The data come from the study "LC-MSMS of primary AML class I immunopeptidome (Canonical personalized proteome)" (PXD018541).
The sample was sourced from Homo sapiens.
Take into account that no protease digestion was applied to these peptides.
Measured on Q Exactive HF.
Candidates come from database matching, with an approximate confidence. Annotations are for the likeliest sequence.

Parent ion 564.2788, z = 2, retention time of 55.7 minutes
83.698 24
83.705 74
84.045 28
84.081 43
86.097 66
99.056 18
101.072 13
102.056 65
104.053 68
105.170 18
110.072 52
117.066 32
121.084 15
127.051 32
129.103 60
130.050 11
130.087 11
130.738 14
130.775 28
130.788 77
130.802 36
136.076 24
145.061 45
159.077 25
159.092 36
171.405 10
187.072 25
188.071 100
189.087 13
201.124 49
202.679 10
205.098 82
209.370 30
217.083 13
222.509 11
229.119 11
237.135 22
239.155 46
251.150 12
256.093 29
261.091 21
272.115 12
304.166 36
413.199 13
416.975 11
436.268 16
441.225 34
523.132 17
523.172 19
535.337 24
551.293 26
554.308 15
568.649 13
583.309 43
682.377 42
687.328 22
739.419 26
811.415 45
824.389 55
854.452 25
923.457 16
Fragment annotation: {"205.098": "y1 +W", "304.166": "y2 +V", "441.225": "y3 +H", "554.308": "y4 +I", "739.419": "y6 +GK", "854.452": "y7 +D", "145.061": "b2 +GS", "687.328": "b7", "824.389": "b8 +H", "923.457": "b9 +V", "127.051": "b2-H2O", "256.093": "b3-H2O", "117.066": "a2", "436.268": "int GKIH", "84.045": "immonium E-H2O", "84.081": "immonium K-NH3", "86.097": "immonium L/I", "102.056": "immonium E", "110.072": "immonium H", "159.092": "immonium W"}
Assignment: GSEDGKIHVW
ID confidence: confident, 99%
PTMs: none
Molecular formula: C50H74N14O16
Calculated mass: 1126.5407 Da
Precursor error: +2.1 ppm
Intensity explained: 40%
Cleavages seen: 7 of 9
Protein: WD repeat-containing protein 82 (WDR82, Q6UXN9)
Protein's organism: Homo sapiens
Stretches of unproven order: G1-S2, G5-K6